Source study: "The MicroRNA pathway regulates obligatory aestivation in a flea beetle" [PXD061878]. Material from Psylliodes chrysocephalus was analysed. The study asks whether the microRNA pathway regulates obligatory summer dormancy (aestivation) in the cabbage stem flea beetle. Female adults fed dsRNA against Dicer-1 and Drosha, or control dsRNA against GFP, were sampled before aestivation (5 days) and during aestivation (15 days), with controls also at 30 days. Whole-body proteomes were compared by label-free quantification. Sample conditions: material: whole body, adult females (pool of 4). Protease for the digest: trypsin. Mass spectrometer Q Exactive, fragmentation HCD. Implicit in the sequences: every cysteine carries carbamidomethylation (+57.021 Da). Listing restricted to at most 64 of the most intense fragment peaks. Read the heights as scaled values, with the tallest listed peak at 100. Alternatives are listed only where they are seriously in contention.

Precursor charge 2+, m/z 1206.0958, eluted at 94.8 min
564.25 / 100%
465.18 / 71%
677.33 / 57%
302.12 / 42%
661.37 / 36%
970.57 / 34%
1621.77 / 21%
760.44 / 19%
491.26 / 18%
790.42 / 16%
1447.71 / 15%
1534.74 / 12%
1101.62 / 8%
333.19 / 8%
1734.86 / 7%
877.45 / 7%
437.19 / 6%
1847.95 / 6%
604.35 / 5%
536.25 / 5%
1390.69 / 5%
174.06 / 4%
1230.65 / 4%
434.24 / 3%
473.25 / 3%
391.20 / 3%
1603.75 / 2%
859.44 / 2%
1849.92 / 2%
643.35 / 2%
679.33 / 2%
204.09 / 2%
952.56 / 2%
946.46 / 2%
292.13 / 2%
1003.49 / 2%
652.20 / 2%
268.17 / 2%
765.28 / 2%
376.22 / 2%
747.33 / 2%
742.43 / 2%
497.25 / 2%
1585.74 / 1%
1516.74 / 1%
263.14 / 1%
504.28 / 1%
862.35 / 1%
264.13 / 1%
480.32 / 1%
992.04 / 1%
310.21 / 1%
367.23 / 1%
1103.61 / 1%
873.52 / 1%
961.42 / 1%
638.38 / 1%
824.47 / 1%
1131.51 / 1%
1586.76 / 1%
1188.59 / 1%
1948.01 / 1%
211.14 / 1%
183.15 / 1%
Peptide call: [Acetyl]-MQYVLLSSGCEMPIVGLGTWK
Match probability: 99%
Alternative assignments: -
Mods: acetylation on the N-terminus; Share of listed intensity explained: 95%; Bond coverage: 19 of 20; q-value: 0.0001; Protein: NADP-dependent oxidoreductase domain-containing protein (PSYICH_LOCUS10768, A0A9P0D1Q9); Species: Psylliodes chrysocephalus; Precursor neutral mass: 2410.177 Da
Annotated peaks: y2 (333.19) | y3 (434.24) | y4 (491.26) | y5 (604.35) | y6 (661.37) | y7 (760.44) | y8 (873.52) | y9 (970.57) | y10 (1101.62) | y11 (1230.65) | y12 (1390.69) | y13 (1447.71) | y14 (1534.74) | y15 (1621.77) | y16 (1734.86) | y17 (1847.95) | b1 (174.06) | b2 (302.12) | b3 (465.18) | b4 (564.25) | b5 (677.33) | b6 (790.42) | b7 (877.45) | y4-H2O (473.25) | y6-H2O (643.35) | y7-H2O (742.43) | y9-H2O (952.56) | y14-H2O (1516.74) | y15-H2O (1603.75) | b7-H2O (859.44) | b9-H2O (1003.49) | a3 (437.19) | a4 (536.25) | internal PI-CO (183.15) | internal PI (211.14) | internal YV (263.14) | internal QY-CO (264.13) | internal QY (292.13) | internal PIV (310.21) | internal PIVG (367.23) | internal YVL (376.22) | internal QYV (391.20) | internal PIVGL (480.32) | internal QYVL (504.28)